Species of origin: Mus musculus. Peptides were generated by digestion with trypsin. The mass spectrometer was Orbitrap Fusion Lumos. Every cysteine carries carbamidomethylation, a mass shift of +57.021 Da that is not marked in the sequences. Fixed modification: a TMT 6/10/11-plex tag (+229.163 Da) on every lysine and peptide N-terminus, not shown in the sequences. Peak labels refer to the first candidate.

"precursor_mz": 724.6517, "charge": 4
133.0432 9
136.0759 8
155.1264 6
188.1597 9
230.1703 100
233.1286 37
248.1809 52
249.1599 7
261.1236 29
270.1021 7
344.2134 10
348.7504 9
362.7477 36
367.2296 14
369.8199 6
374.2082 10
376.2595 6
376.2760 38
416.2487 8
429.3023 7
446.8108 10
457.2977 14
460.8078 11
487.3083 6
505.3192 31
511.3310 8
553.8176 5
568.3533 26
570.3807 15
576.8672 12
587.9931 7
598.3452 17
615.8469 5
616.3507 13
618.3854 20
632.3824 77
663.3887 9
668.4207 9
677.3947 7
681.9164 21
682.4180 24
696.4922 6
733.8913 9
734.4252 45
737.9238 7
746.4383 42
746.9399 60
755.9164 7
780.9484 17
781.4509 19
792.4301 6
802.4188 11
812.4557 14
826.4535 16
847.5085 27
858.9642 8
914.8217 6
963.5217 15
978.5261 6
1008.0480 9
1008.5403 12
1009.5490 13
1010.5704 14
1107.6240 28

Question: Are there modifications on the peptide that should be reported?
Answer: Negative.

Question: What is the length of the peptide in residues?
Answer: Residues: 18.

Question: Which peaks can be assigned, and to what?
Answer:
- 376.2760: y1
- 505.3192: y2
- 734.4252: y4
- 847.5085: y5
- 1010.5704: y6
- 1107.6240: y7
- 367.2296: b1
- 362.7477: b2(2+)
- 460.8078: b4(2+)
- 511.3310: b5(2+)
- 568.3533: b6(2+)
- 632.3824: b7(2+)
- 681.9164: b8(2+)
- 746.4383: b9(2+)
- 826.4535: b10(2+)
- 487.3083: y2-H2O
- 616.3507: y3-NH3
- 737.9238: b9-NH3(2+)
- 696.4922: a2
- 233.1286: int(PY-CO)
- 261.1236: int(PY)
- 374.2082: int(PYL)
- 133.0432: immonium C(cam)
- 136.0759: immonium Y
- 230.1703: cleaved tag
- 682.4180: b8(2+) M+1
- 746.9399: b9(2+) M+1

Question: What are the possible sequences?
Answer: HKPVTNQVECHPYLTQEK
Match confidence: confident, 99%

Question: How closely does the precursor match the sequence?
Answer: Error in ppm: +3.3 (calculated m/z 724.6493).

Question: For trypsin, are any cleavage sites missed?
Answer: There are none.

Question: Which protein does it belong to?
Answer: Aldose reductase-related protein 2 (Akr1b8, P45377), residues 178 to 195 (other genes whose proteins hold it: 1).

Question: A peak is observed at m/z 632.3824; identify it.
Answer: Identity of m/z 632.3824: b7(2+) - the first 7 residues (HKPVTNQ), charge 2+.